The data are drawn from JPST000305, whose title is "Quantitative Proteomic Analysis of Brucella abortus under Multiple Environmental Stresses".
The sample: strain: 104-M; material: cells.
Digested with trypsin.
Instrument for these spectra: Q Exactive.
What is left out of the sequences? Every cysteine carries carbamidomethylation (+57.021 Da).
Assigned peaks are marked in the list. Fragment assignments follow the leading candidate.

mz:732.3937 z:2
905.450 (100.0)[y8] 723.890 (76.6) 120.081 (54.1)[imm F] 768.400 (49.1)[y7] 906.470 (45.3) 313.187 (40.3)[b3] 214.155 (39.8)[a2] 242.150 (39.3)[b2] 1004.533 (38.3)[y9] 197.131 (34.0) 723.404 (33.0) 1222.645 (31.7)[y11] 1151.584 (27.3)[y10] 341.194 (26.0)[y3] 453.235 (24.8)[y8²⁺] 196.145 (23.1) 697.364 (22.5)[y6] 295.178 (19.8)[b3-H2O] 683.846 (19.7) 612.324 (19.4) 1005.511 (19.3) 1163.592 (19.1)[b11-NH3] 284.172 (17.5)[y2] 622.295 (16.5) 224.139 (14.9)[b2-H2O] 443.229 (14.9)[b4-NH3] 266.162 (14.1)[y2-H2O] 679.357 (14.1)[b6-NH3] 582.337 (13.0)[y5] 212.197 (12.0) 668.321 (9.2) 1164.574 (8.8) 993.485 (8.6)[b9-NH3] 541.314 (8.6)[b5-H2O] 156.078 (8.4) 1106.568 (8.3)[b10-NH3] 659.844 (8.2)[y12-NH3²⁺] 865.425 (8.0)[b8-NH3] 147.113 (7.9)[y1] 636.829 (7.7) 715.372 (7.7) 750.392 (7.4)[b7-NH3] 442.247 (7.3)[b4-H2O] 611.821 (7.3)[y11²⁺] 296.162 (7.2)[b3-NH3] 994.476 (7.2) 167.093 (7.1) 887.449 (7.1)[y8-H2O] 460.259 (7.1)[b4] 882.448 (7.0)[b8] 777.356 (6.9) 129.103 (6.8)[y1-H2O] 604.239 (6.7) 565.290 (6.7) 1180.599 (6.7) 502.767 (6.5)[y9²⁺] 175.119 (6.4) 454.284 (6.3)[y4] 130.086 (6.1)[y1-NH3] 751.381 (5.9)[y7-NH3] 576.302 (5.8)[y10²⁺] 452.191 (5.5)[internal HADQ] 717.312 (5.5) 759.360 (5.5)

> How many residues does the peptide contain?
It contains 13 residues.

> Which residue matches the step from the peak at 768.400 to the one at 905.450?
Taking the difference yields 137.050, in agreement with histidine (H), residue mass 137.059.

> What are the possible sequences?
QLAFVHADQIGHK
How sure: 99%

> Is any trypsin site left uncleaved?
No.